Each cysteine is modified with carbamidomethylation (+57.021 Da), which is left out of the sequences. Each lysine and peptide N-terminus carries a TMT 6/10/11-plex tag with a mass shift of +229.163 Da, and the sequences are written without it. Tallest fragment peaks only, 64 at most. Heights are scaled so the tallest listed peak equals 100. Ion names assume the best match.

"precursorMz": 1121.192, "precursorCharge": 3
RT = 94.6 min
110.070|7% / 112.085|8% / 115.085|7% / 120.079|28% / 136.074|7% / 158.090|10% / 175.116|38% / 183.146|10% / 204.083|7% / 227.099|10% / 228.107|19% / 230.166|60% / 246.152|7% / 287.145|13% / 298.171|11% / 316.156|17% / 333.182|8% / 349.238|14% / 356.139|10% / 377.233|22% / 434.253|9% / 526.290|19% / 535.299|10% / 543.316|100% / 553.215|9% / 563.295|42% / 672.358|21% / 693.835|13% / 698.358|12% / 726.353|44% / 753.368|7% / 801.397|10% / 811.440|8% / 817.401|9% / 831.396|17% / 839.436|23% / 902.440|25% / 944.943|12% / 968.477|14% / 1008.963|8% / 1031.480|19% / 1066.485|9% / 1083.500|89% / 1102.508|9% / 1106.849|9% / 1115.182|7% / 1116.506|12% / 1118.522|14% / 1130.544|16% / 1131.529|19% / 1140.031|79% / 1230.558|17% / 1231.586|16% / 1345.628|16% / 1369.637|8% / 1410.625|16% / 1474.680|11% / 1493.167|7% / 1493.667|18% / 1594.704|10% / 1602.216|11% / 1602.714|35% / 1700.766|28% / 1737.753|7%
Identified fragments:
112.085,Imm-R-NH3
120.079,Imm-F
136.074,Imm-Y
158.090,y1-NH3
175.116,y1
227.099,PE internal
230.166,tag ion
246.152,y2
298.171,PLS internal
316.156,y3-NH3
333.182,y3
349.238,a1
356.139,PEE internal
377.233,b1
434.253,b2
526.290,y5-NH3
535.299,a3
543.316,y5
563.295,b3
672.358,y6
693.835,b9++
698.358,a4
726.353,b4
801.397,y7
811.440,a5
831.396,b11++
839.436,b5
902.440,y8
968.477,b6
1008.963,b14++
1031.480,y9
1083.500,b7
1115.182,precursor-H2O+++
1116.506,b16++
1130.544,y10
1131.529,y19-NH3++
1140.031,y19++
1230.558,b18++
1231.586,y11
1345.628,y12
1369.637,b9-NH3
1474.680,y13
1493.167,y25++
1493.667,y25++ iso1
1700.766,y15
Candidates: {"FGEYIEDFRFQPEENTVETEEPLSAR": 0.99}
Mods: only the fixed ones
Chemical formula: C147[13C]4H222N35[15N]O51
Share of listed intensity explained: 82%
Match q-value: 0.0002
Source protein: GRAM domain-containing protein 4 (Gramd4, Q8CB44)
Neutral mass: 3360.554 Da
Order not shown by the fragments: F8-R9, F10-Q11, P12-E13, P22-L23

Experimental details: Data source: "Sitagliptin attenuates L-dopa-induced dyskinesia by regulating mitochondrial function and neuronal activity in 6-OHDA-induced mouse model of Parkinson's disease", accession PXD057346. Species sampled: Mus musculus. Protein cleavage by trypsin. For these measurements the instrument was Orbitrap Exploris 240 and fragmentation was done by HCD.